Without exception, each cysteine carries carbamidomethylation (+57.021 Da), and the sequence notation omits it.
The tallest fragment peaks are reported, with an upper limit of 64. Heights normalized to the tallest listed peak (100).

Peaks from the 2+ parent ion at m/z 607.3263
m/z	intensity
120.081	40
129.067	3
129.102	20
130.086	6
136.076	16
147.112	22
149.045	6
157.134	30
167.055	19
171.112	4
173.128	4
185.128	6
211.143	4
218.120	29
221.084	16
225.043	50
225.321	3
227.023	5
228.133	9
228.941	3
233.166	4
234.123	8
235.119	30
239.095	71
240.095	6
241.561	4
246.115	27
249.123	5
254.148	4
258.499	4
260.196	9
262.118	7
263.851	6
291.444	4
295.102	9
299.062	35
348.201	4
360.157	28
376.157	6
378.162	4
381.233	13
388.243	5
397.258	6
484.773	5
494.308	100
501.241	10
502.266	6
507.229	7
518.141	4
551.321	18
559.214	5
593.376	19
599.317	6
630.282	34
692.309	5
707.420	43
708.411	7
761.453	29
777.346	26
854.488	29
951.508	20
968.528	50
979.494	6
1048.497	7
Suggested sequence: MLNFNVPHIK with an M+1 precursor
Probability: 0.45
Other possibilities: MLN(deam)FNVPHIK (prob. 0.40)
Protein: Sec1 family domain-containing protein 1 (SCFD1, Q8WVM8); Species: Homo sapiens; Neutral mass: 1212.638 Da (M+1 peak)
Labelled peaks (first sequence):
120.081	40	immonium F
129.067	3	none
129.102	20	y1-H2O
130.086	6	y1-NH3
136.076	16	none
147.112	22	y1
149.045	6	none
157.134	30	none
167.055	19	none
171.112	4	none
173.128	4	none
185.128	6	none
211.143	4	none
218.120	29	none
221.084	16	none
225.043	50	none
225.321	3	none
227.023	5	none
228.133	9	none
228.941	3	none
233.166	4	none
234.123	8	none
235.119	30	none
239.095	71	none
240.095	6	none
241.561	4	none
246.115	27	none
249.123	5	none
254.148	4	none
258.499	4	none
260.196	9	y2
262.118	7	none
263.851	6	none
291.444	4	none
295.102	9	none
299.062	35	none
348.201	4	int. PHI
360.157	28	none
376.157	6	none
378.162	4	none
381.233	13	none
388.243	5	none
397.258	6	y3
484.773	5	y8++
494.308	100	y4
501.241	10	none
502.266	6	none
507.229	7	none
518.141	4	none
551.321	18	none
559.214	5	none
593.376	19	y5
599.317	6	none
630.282	34	none
692.309	5	none
707.420	43	y6
708.411	7	none
761.453	29	none
777.346	26	none
854.488	29	y7
951.508	20	y8-NH3
968.528	50	y8
979.494	6	none
1048.497	7	none

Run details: Sample from Homo sapiens. Digestion was done with trypsin. Fragmentation | HCD.